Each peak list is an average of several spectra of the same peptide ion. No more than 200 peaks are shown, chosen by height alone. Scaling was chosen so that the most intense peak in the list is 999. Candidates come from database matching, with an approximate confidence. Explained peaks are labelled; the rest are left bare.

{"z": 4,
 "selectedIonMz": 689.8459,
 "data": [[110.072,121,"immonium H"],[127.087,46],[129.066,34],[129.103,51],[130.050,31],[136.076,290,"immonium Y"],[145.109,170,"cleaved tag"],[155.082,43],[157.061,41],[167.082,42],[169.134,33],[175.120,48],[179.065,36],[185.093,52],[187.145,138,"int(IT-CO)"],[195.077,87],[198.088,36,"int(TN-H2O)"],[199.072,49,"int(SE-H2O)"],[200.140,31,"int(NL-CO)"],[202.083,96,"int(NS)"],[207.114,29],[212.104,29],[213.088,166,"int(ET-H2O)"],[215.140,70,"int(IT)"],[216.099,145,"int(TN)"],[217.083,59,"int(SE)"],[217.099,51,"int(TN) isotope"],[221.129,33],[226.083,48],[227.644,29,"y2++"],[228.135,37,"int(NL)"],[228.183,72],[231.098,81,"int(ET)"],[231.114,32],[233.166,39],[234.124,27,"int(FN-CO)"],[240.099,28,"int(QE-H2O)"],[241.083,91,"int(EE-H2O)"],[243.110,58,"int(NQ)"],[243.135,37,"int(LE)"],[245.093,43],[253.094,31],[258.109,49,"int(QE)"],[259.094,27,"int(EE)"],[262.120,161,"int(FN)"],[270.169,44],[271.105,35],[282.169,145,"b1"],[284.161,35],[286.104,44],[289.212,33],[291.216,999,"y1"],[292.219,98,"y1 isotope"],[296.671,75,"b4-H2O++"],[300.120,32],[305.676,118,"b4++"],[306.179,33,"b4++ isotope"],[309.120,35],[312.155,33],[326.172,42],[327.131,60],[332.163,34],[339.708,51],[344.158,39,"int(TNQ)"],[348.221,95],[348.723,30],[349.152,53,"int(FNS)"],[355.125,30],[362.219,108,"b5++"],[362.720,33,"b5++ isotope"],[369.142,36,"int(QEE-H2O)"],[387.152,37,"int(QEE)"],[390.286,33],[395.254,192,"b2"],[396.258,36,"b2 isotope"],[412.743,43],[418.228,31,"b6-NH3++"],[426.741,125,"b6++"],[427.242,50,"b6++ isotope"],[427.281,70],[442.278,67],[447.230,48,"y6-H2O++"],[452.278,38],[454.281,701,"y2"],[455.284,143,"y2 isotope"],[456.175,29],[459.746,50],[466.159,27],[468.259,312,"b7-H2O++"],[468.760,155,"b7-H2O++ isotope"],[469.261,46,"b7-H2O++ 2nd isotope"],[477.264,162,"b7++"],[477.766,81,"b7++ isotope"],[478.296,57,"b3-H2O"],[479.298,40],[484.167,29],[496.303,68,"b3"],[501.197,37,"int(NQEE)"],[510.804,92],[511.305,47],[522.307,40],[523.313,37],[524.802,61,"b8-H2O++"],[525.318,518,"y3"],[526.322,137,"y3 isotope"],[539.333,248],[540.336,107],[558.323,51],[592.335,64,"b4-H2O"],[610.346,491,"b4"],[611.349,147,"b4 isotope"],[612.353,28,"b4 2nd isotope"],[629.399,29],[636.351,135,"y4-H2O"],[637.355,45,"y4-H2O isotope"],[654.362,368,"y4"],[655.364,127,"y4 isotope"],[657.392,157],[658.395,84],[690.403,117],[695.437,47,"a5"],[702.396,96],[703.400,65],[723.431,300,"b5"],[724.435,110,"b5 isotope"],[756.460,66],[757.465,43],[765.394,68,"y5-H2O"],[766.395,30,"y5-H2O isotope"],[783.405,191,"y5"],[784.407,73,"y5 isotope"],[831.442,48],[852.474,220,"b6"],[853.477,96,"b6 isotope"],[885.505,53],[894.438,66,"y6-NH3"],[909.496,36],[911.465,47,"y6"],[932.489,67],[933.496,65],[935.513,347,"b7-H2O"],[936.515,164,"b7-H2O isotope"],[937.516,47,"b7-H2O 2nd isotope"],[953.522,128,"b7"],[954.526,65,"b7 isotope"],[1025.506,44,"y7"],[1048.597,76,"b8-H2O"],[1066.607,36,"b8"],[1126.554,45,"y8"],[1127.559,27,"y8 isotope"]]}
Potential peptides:
* [iTRAQ4plex]-HITNLETIFNSSETNQEEAYK[iTRAQ4plex] (confidence 99%)
Mods: an iTRAQ 4-plex tag on the N-terminus and an iTRAQ 4-plex tag on K21; Elemental formula: C114[13C]6H186N30[15N]2O42; Calculated monoisotopic mass: 2755.3544 Da; Bond coverage: 16 of 20

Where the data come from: Source species: Plasmodium falciparum. Ion dissociation was performed by HCD.